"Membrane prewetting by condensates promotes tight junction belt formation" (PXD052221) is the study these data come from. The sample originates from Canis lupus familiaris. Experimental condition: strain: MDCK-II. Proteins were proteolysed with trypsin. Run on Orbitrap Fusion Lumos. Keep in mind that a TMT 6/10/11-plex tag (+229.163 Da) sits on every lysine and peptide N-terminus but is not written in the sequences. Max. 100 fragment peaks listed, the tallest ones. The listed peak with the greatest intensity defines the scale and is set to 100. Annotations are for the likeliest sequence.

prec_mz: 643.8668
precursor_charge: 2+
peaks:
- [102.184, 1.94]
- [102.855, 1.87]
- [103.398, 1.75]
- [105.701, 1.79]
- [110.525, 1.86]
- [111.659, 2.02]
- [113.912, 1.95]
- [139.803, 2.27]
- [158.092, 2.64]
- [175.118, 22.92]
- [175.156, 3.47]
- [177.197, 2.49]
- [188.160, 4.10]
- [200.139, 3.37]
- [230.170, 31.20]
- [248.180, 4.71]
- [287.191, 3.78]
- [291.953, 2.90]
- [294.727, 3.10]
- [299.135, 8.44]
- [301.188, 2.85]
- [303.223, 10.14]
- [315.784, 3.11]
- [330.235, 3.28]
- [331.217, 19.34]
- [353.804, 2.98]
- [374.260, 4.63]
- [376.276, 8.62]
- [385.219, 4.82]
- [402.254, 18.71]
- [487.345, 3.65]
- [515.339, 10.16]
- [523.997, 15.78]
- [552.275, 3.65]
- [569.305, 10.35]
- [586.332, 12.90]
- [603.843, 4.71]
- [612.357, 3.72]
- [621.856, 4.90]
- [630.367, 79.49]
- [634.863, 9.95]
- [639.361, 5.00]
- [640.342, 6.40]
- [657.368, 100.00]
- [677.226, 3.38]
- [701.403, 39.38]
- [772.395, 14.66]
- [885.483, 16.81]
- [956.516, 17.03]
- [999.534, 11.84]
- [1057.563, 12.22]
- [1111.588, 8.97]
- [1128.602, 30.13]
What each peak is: 175.118 is y1 +R | 586.332 is y5 | 657.368 is y6 +A | 772.395 is y7 +D | 956.516 is y9 +AI | 331.217 is b1 +T | 402.254 is b2 +A | 515.339 is b3 +I | 630.367 is b4 +D | 701.403 is b5 +A | 885.483 is b7 +PS | 999.534 is b8 +N | 158.092 is y1-NH3 | 385.219 is y3-NH3 | 569.305 is y5-NH3 | 639.361 is y6-H2O | 640.342 is y6-NH3 | 612.357 is b4-H2O | 303.223 is a1 | 374.260 is a2 | 487.345 is a3 | 634.863 is prec-H2O++ | 299.135 is internal PSN | 230.170 is whole tag
Top candidate: TAIDAPSNLR
Confidence in the match: high, 99%
Modifications: only the fixed ones; Chemical formula: C52[13C]4H96N15[15N]O18; Calculated mass: 1285.7193 Da; Precursor mass error: -0.2 ppm; Share of listed intensity explained: 76%; Backbone bonds with an ion: 8 of 9; Measured neutral mass: 1285.719 Da; Termini: one end was not made by the enzyme